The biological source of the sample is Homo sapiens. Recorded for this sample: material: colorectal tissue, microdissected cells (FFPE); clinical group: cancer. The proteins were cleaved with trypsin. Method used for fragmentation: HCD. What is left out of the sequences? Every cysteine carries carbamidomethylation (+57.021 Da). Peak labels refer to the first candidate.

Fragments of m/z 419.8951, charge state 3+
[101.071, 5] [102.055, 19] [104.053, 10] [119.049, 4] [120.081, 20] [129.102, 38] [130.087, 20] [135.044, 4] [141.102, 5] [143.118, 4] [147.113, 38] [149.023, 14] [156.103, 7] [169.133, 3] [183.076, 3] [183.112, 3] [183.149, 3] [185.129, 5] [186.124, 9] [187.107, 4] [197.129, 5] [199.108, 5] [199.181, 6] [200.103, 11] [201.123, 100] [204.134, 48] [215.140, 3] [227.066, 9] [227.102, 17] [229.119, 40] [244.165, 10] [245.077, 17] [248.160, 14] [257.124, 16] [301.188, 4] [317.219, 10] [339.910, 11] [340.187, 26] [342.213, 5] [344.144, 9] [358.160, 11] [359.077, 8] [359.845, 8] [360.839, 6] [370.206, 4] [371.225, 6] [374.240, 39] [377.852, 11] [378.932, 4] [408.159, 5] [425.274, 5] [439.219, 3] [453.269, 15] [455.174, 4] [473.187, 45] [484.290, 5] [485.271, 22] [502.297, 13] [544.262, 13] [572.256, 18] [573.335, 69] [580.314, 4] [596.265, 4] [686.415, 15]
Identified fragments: 147.11 -> y1 | 204.13 -> y2 | 317.22 -> y3 | 374.24 -> y4 | 502.30 -> y5 | 573.34 -> y6 | 686.42 -> y7 | 229.12 -> b2 | 358.16 -> b3 | 473.19 -> b4 | 572.26 -> b5 | 129.10 -> y1-18 | 130.09 -> y1-17 | 186.12 -> y2-18 | 187.11 -> y2-17 | 485.27 -> y5-17 | 455.17 -> b4-18 | 201.12 -> a2 | 544.26 -> a5 | 185.13 -> int(IA) | 200.10 -> int(AQ) | 227.07 -> int(ED-18) | 245.08 -> int(ED) | 257.12 -> int(AQG) | 344.14 -> int(EDV) | 370.21 -> int(IAQG) | 101.07 -> Imm-Q | 102.06 -> Imm-E
ID: N[Deamidated]IEDVIAQGIGK
Reliability: firm, 99%
Also possible: none close
Elemental formula: C54H92N14O20
From protein: Large ribosomal subunit protein P2 (RPLP2, P05387)
Measured neutral mass: 1256.663 Da
Order taken from the database: N1-I2